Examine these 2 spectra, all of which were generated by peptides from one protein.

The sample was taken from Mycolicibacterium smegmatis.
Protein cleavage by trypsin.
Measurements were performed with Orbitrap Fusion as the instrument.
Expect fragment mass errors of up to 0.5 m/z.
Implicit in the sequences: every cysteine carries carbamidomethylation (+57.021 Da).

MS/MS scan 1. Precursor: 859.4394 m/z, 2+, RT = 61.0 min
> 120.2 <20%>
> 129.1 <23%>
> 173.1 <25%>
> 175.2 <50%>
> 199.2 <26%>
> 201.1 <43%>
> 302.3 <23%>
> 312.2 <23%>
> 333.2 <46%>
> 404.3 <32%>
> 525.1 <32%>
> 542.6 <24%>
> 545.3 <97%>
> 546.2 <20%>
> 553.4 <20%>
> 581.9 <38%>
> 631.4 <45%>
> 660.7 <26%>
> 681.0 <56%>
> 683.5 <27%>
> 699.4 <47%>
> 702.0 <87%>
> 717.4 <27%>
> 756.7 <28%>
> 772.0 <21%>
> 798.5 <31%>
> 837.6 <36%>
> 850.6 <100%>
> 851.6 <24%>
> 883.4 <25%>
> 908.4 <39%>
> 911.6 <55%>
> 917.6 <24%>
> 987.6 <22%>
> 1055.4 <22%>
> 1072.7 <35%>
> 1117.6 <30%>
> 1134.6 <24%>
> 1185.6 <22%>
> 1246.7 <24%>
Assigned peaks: 173.1 a2; 175.2 y1; 201.1 b2; 333.2 y3; 404.3 y4; 699.4 y7-18; 702.0 y13^2; 717.4 y7; 850.6 prec-18^2; 917.6 y9; 1072.7 b10; 1117.6 y11; 1185.6 b11; 1246.7 y12
Putative peptide: VTDRESLAEAIEAASR, very high

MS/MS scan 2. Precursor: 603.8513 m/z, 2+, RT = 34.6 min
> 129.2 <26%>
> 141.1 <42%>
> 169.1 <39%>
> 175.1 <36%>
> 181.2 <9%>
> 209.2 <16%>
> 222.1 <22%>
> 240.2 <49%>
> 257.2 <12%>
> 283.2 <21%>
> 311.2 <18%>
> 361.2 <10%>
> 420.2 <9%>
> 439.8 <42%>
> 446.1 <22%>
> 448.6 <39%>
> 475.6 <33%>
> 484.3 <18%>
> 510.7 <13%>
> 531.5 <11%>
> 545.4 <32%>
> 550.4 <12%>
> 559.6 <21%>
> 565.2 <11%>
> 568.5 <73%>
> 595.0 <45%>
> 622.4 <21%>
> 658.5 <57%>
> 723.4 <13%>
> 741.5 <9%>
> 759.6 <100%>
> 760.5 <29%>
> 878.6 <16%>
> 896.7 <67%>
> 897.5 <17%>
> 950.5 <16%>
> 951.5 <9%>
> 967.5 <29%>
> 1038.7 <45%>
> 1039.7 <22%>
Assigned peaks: 141.1 a2; 169.1 b2; 175.1 y1; 222.1 b3-18; 240.2 b3; 283.2 a4; 311.2 b4; 420.2 a5; 446.1 y4; 448.6 b5 or y8^2; 484.3 y9^2; 545.4 y5; 559.6 y11-18^2; 568.5 y11^2; 595.0 prec-18^2; 658.5 y6; 741.5 y7-18; 759.6 y7; 760.5 y7+i; 878.6 y8-18; 896.7 y8; 897.5 y8+i; 950.5 y9-17; 951.5 y9-17+i; 967.5 y9; 1038.7 y10; 1039.7 y10+i
Putative peptide: APAAHTLVSALR, very high

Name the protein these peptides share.
Pyruvate carboxylase (pca, I7G857).

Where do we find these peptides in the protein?
VTDRESLAEAIEAASR (171-186), APAAHTLVSALR (711-722).

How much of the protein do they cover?
28 of 1127 residues covered (2%).